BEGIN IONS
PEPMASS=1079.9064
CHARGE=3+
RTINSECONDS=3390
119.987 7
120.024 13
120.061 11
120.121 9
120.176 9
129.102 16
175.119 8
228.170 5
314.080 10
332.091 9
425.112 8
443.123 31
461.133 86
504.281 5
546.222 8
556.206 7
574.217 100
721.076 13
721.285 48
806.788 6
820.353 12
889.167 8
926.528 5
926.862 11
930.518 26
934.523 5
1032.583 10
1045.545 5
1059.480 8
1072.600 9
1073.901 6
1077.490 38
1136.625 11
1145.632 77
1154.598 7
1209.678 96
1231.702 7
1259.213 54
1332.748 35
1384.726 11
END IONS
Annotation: 175.119 [y_1 +R], 930.518 [y_8], 1045.545 [y_9 +D], 1384.726 [y_12 +PLE], 934.523 [y_16++], 1145.632 [y_20++], 1209.678 [y_21++ +K], 1259.213 [y_22++ +V], 1332.748 [y_23++ +F], 332.091 [b_3 +C(+39.99)ST], 461.133 [b_4 +E], 574.217 [b_5 +L], 721.285 [b_6 +F], 820.353 [b_7 +V], 1077.490 [b_9 +KE], 1154.598 [b_20++], 1072.600 [y_19-NH3++], 1136.625 [y_20-H2O++], 314.080 [b_3-H2O], 443.123 [b_4-H2O], 556.206 [b_5-H2O], 1059.480 [b_9-H2O], 546.222 [a_5], 1073.901 [precursor-H2O+++], 228.170 [internal-VK], 504.281 [internal-FVKE]
Sequence: C(+39.99)STELFVKEPPVLITRPLEDQLVMVGQR
Estimated probability: 40%
Neutral mass: 3236.697 Da

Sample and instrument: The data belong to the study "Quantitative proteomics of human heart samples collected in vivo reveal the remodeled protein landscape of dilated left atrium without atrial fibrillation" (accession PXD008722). Species: Homo sapiens. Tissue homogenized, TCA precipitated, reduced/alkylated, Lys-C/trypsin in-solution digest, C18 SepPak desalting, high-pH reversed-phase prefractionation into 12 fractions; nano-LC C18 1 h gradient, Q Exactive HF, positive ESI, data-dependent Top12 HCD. Conditions of this sample: material: right atrium biopsy; clinical group: mitral valve regurgitation; fraction: 4. Digested with trypsin. Precursor fragmentation: HCD.